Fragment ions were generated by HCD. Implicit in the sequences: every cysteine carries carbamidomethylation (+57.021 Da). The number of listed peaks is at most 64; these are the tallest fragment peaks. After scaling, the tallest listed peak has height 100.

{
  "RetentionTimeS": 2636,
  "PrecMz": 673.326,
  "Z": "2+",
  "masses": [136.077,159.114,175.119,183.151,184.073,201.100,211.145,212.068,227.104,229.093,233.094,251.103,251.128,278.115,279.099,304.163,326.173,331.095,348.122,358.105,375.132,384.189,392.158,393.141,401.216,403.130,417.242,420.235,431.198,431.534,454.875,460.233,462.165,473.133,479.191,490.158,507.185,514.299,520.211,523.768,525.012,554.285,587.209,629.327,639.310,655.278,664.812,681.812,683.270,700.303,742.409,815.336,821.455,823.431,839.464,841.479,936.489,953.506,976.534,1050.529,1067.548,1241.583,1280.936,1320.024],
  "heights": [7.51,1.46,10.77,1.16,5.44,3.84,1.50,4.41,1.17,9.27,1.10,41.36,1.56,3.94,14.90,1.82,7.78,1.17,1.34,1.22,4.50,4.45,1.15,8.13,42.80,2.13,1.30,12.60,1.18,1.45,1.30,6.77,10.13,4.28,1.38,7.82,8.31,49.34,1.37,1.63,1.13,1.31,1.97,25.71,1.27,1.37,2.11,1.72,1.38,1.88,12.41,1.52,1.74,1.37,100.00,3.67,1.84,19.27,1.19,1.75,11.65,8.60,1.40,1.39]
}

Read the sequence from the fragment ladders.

The precursor sits at m/z 673.326 with charge 2+, so the neutral mass is 1344.637 Da.

The y series is read from the C-terminus and starts from water plus a proton (19.018):
y1 175.119: +156.101 = R
y2 304.163: +129.044 = E
y3 401.216: +97.053 = P
y4 514.299: +113.083 = L/I
y5 629.327: +115.028 = D
y6 742.409: +113.082 = L/I
y7 839.464: +97.055 = P
y8 953.506: +114.042 = N
y9 1067.548: +114.042 = N
Whole peptide (MH+) minus the last y ion: 278.10 = possibly D + Y, or F + M (order not shown)

b series, reading in from the N-terminus, initial value a proton (1.007):
b2 279.099: +278.092 = possibly D + Y, or F + M, or M + M(+15.99) (order not shown)
b3 393.141: +114.042 = N
b4 507.185: +114.044 = N

From these steps alone: {278.092}NNPLDLPER. L is written for L/I.

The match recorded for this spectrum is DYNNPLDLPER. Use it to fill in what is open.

The gap of 278.092 is DY, calculated 278.090.
Its calculated mass is 1344.631 Da, and the precursor gives 1344.637.

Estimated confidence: very high
Annotation: 136.077 Y immonium, 175.119 y1, 183.151 internal PL-CO, 201.100 internal NN-CO, 211.145 internal PL, 227.104 internal PE, 229.093 internal NN, 251.103 a2, 278.115 internal YN, 279.099 b2, 304.163 y2, 326.173 internal PLD, 375.132 b3-H2O, 384.189 y3-NH3, 392.158 internal YNN, 393.141 b3, 401.216 y3, 420.235 y7++, 479.191 a4, 490.158 b4-NH3, 507.185 b4, 514.299 y4, 587.209 b5-NH3, 629.327 y5, 664.812 prec-NH3++, 742.409 y6, 821.455 y7-H2O, 839.464 y7, 953.506 y8, 1050.529 y9-NH3, 1067.548 y9